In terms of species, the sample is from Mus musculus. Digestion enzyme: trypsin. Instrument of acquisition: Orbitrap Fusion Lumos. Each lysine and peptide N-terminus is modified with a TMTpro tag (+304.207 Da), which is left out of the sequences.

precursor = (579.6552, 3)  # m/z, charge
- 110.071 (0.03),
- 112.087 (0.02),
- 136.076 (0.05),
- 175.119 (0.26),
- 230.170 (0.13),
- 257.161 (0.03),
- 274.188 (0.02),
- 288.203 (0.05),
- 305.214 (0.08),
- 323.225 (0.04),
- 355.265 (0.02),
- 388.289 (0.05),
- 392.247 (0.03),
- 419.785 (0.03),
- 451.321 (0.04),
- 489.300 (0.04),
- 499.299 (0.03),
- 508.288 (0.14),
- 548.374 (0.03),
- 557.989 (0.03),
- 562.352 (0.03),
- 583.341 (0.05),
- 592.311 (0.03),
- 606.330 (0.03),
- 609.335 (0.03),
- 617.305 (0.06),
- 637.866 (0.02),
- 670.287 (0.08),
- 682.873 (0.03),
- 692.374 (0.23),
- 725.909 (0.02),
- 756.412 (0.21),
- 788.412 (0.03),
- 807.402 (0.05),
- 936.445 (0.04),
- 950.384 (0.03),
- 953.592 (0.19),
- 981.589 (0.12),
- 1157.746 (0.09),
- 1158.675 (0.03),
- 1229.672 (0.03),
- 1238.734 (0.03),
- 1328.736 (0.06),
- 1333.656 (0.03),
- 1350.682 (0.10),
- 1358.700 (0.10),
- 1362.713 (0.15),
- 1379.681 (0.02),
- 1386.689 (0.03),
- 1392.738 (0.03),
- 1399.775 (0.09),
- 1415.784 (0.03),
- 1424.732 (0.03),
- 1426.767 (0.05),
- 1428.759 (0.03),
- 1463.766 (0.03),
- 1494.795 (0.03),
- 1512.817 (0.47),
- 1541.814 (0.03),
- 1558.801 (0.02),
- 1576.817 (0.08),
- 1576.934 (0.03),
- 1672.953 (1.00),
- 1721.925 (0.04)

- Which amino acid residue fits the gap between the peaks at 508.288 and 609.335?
  The match is threonine (T): gap 101.047, residue mass 101.048.

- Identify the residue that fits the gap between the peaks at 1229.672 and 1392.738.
  The peaks are 163.066 apart, matching tyrosine (Y) with residue mass 163.063.

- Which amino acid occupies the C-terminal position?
  It is arginine (R).

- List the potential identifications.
  KEDM[Oxidation]TYAVR
Confidence: very high

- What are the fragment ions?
  175.119: y1, 274.188: y2, 508.288: y4, 609.335: y5, 981.589: b3, 1229.672: b5, 1392.738: b6, 1463.766: b7, 257.161: y2-NH3, 592.311: y5-NH3, 692.374: y6-CH4SO, 807.402: y7-CH4SO, 936.445: y8-CH4SO, 606.330: b5-H2O^2, 1328.736: b6-CH4SO, 1399.775: b7-CH4SO, 953.592: a3, 112.087: Imm-R-NH3, 136.076: Imm-Y, 305.214: tag ion

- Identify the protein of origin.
  Serine/arginine-rich splicing factor 1 (Srsf1, Q6PDM2), residues 165 to 173.

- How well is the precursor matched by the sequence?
  Expected m/z 579.6547; deviation +0.8 ppm.

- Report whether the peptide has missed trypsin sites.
  Missed cleavages: 1; C-terminal to K1.

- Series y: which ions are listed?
  y1, y2, y4 and y5.